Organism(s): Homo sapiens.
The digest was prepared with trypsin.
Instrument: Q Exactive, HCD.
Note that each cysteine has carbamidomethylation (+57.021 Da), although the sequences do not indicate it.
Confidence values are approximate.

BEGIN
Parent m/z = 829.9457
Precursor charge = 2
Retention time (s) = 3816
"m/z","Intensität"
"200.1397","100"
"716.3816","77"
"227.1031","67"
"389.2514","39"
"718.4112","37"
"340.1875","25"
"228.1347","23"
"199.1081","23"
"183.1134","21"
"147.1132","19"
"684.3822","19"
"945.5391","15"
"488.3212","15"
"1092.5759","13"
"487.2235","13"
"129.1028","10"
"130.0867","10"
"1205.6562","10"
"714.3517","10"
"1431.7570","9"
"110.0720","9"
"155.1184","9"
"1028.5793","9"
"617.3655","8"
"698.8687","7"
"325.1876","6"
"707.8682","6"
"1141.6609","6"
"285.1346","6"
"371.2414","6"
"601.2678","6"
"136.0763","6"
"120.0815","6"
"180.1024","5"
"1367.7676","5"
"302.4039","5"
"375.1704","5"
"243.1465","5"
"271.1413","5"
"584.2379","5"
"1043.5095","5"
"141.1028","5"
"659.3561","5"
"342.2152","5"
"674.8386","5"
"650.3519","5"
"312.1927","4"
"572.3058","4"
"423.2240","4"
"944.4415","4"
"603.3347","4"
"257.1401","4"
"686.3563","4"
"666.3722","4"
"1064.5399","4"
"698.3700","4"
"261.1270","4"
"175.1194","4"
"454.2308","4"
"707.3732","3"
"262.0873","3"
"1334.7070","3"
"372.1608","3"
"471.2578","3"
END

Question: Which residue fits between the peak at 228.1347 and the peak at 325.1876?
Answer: The peaks are 97.0529 apart, matching proline (P) with residue mass 97.0528.

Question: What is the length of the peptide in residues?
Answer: It has 13 residues.

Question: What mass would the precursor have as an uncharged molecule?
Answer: The calculation (m/z − 1.00728) × 2 returns 1657.877 Da.

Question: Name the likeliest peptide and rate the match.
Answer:
1) NLPEIM[+15.9949]NITEVK[+114.0429]K | almost certain

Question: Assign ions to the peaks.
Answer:
| m/z | ion |
|---|---|
| 129.1028 | y1-H2O |
| 130.0867 | y1-NH3 |
| 147.1132 | y1 |
| 199.1081 | internal-PE-CO |
| 200.1397 | a2 |
| 227.1031 | internal-PE |
| 228.1347 | b2 |
| 261.1270 | internal-IM[+15.9949] |
| 262.0873 | internal-M[+15.9949]N |
| 325.1876 | b3 |
| 340.1875 | internal-LPE |
| 342.2152 | internal-VK[+114.0429] |
| 371.2414 | y2-H2O |
| 375.1704 | internal-IM[+15.9949]N |
| 389.2514 | y2 |
| 454.2308 | b4 |
| 471.2578 | internal-EVK[+114.0429] |
| 487.2235 | internal-PEIM[+15.9949] |
| 488.3212 | y3 |
| 572.3058 | internal-TEVK[+114.0429] |
| 601.2678 | internal-PEIM[+15.9949]N |
| 603.3347 | y9²⁺ |
| 617.3655 | y4 |
| 650.3519 | b6-CH4SO |
| 684.3822 | y11-CH4SO²⁺ |
| 686.3563 | a6 |
| 707.3732 | y11-H2O²⁺ |
| 707.8682 | y11-NH3²⁺ |
| 714.3517 | b6 |
| 716.3816 | y11²⁺ |
| 718.4112 | y5 |
| 945.5391 | y7 |
| 1028.5793 | y8-CH4SO |
| 1092.5759 | y8 |
| 1141.6609 | y9-CH4SO |
| 1205.6562 | y9 |
| 1334.7070 | y10 |
| 1431.7570 | y11 |